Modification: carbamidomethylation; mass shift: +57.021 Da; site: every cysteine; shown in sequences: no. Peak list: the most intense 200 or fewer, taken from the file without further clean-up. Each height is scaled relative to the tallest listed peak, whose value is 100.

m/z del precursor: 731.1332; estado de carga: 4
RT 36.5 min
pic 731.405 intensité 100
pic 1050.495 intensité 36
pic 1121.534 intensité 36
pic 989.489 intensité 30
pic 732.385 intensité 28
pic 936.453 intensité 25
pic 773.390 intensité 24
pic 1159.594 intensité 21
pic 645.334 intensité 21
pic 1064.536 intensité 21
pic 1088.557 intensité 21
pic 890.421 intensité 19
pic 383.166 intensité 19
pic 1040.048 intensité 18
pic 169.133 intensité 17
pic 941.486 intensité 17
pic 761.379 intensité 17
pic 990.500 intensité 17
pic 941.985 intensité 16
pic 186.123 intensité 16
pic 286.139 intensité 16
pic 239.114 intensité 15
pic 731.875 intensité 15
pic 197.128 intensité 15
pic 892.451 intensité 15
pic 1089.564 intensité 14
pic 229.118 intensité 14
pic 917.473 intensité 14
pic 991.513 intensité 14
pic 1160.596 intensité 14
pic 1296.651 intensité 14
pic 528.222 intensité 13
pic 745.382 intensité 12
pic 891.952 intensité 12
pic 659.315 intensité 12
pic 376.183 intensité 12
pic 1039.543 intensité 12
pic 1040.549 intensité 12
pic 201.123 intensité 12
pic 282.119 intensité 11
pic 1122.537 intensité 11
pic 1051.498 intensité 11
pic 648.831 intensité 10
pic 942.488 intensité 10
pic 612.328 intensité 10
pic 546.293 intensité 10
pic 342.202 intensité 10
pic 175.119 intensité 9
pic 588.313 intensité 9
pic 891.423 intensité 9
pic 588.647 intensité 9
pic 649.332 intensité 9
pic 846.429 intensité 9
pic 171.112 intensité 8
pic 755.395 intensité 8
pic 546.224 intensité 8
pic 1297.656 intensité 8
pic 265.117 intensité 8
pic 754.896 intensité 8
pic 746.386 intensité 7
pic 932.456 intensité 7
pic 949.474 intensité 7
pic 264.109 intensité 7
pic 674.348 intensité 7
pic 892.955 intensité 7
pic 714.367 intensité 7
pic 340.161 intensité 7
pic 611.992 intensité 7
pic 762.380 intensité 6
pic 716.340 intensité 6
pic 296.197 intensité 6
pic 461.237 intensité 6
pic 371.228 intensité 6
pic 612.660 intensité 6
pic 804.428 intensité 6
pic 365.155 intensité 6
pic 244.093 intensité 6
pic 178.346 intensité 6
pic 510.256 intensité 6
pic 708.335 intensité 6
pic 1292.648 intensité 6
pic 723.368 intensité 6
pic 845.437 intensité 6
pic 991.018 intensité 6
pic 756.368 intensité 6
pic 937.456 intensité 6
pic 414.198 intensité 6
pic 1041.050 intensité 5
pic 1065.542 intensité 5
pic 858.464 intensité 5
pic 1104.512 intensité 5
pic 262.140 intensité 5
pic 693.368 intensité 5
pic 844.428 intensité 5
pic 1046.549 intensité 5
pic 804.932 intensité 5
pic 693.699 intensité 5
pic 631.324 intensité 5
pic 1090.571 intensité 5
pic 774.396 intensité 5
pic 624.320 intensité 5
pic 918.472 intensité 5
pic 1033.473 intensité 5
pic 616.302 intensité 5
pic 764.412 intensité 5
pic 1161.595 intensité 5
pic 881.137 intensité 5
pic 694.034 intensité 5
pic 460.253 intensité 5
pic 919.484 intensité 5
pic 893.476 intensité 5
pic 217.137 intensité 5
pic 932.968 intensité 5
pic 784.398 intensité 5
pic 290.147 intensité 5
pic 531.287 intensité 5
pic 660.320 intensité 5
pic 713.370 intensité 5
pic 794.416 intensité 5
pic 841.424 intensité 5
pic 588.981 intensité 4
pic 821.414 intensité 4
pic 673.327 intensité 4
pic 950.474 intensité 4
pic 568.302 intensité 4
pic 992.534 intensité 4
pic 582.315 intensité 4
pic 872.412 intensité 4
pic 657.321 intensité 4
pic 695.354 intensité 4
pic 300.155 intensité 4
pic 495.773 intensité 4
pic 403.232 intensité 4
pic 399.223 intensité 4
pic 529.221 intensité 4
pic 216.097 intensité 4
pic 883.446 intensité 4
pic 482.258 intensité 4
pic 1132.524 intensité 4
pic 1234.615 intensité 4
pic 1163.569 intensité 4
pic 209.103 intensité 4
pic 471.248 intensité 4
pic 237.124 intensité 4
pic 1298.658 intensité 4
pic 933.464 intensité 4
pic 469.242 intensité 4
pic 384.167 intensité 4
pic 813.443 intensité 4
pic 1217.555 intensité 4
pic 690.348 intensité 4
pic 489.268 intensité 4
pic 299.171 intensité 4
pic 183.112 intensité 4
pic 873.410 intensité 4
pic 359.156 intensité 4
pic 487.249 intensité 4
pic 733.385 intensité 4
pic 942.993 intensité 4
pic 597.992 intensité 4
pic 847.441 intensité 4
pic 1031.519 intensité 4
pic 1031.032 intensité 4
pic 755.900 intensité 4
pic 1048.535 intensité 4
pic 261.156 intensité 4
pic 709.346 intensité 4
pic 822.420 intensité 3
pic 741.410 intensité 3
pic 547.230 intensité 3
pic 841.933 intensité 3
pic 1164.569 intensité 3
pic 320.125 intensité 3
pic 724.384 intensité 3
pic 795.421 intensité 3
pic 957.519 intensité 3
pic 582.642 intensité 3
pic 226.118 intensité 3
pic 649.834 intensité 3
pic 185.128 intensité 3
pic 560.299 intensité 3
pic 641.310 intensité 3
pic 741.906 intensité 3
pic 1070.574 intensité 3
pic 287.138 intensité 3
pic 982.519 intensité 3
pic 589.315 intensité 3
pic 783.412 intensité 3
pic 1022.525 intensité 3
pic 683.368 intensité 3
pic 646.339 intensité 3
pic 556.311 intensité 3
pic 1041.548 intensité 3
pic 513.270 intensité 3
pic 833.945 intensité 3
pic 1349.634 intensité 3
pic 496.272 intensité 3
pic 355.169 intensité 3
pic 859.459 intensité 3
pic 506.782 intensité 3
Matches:
* (carb)-THTYIGKPVVTNATVHAVVESQGLNDK 85%
* anything else 15%
Modified residues: carbamylation on the N-terminus
Formula: C127H205N37O42
Error: -0.2 ppm
Matched intensity: 49%
Measured neutral mass: 2920.504 Da
Order taken from the database: T1-H2, T14-V15, D26-K27
Fragment ions: 262.140 = y2+, 376.183 = y3+, 489.268 = y4+, 546.293 = y5+, 674.348 = y6+, 761.379 = y7+, 890.421 = y8+, 989.489 = y9+, 1088.557 = y10+, 1159.594 = y11+, 1296.651 = y12+, 648.831 = y12++, 784.398 = y15++, 841.424 = y16++, 891.952 = y17++, 991.018 = y19++, 1039.543 = y20++, 693.368 = y20+++, 282.119 = b2+, 383.166 = b3+, 546.224 = b4+, 659.315 = b5+, 716.340 = b6+, 844.428 = b7+, 941.486 = b8+, 471.248 = b8++, 713.370 = b13++, 813.443 = b15++, 588.313 = b16+++, 917.473 = b17++, 611.992 = b17+++, 359.156 = y3-NH3+, 657.321 = y6-NH3+, 872.412 = y8-H2O+, 883.446 = y17-NH3++, 982.519 = y19-NH3++, 1031.032 = y20-NH3++, 264.109 = b2-H2O+, 365.155 = b3-H2O+, 528.222 = b4-H2O+, 641.310 = b5-H2O+, 612.328 = b11-NH3++, 754.896 = b14-H2O++, 755.395 = b14-NH3++, 804.428 = b15-H2O++, 355.169 = a3+, 631.324 = a5+, 169.133 = int PV-CO, 171.112 = int IG, 183.112 = int VT-H2O, 186.123 = int GK, 197.128 = int PV, 201.123 = int VT, 209.103 = int HA, 216.097 = int TN, 229.118 = int VE, 237.124 = int TY-CO, 239.114 = int HT, 265.117 = int TY, 296.197 = int PVV, 299.171 = int QGL, 399.223 = int AVVE, 384.167 = b3+ isotope, 529.221 = b4-H2O+ isotope, 547.230 = b4+ isotope, 588.647 = b16+++ isotope, 588.981 = b16+++ 2nd isotope, 589.315 = b16+++ 3rd isotope, 649.332 = y12++ isotope, 649.834 = y12++ 2nd isotope, 660.320 = b5+ isotope, 693.699 = y20+++ isotope, 694.034 = y20+++ 2nd isotope, 755.900 = b14-NH3++ isotope, 762.380 = y7+ isotope, 804.932 = b15-H2O++ isotope, 845.437 = b7+ isotope, 873.410 = y8-H2O+ isotope, 891.423 = y8+ isotope, 892.451 = y17++ isotope, 892.955 = y17++ 2nd isotope, 942.488 = b8+ isotope, 990.500 = y9+ isotope, 1040.048 = y20++ isotope, 1040.549 = y20++ 2nd isotope, 1041.050 = y20++ 3rd isotope, 1089.564 = y10+ isotope, 1090.571 = y10+ 2nd isotope, 1160.596 = y11+ isotope, 1161.595 = y11+ 2nd isotope, 1297.656 = y12+ isotope, 1298.658 = y12+ 2nd isotope

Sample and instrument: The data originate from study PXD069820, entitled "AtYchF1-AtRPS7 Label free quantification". The sample derives from Arabidopsis thaliana. The sample: material: whole seedlings; time: 11 days old. Enzymatic digestion was performed using trypsin. Measured on Orbitrap Fusion Lumos (HCD).